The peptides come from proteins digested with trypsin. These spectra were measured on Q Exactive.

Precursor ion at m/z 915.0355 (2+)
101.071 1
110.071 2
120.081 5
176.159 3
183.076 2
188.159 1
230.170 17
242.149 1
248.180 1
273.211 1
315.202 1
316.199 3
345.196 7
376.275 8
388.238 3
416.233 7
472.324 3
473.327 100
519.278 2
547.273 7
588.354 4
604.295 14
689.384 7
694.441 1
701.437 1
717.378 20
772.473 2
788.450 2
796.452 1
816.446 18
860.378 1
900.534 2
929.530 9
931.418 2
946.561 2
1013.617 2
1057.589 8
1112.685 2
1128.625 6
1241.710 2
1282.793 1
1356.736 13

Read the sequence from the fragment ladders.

The precursor, m/z 915.0355 with charge state 2+, has neutral mass 1828.056 Da.

Beginning at water plus a proton (19.018), read the y ions from the C-terminus:
y1 376.275: +357.257 = K(+229.16)
y2 473.327: +97.052 = P
y3 588.354: +115.027 = D
y4 701.437: +113.083 = L/I
y5 772.473: +71.036 = A
y6 900.534: +128.061 = Q
y7 1013.617: +113.083 = L/I
y8 1112.685: +99.068 = V
y10 1282.793: +170.108 = a gap that could be A + V, or G + L/I
From the last y ion to the intact peptide (MH+): 546.27 = a gap that could be M + W, after taking off the terminal +229.16

Series: b; read from: N-terminus; start: a proton (1.007):
b1 345.196: +344.189 = D with the terminal +229.16
b2 416.233: +71.037 = A
b3 547.273: +131.040 = M
b4 604.295: +57.022 = G
b5 717.378: +113.083 = L/I
b6 816.446: +99.068 = V
b7 929.530: +113.084 = L/I
b8 1057.589: +128.059 = Q
b9 1128.625: +71.036 = A
b10 1241.710: +113.085 = L/I
b11 1356.736: +115.026 = D
Beyond the last b ion, up to the whole peptide (MH+, less water): 454.32 = a gap that could be K(+229.16) + P

Sequence matched: (tmt)-DAMGIVLQAIDPK(tmt) (theoretical mass 1828.053 Da). The mass differences alone cannot distinguish L from I.

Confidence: 0.99
Peaks accounted for: y2 (473.33), b5 (717.38), b6 (816.45), tag ion (230.17), b4 (604.30), b11 (1356.74), b7 (929.53), b8 (1057.59), y1 (376.28), b1 (345.20), b3 (547.27), b2 (416.23), a5 (689.38), b9 (1128.63), y3 (588.35), a2 (388.24), b10 (1241.71), y5 (772.47), y7 (1013.62), a3 (519.28), y8 (1112.69), a6 (788.45), y6 (900.53), y4 (701.44), imm Q (101.07), LQ internal (242.15), y10 (1282.79)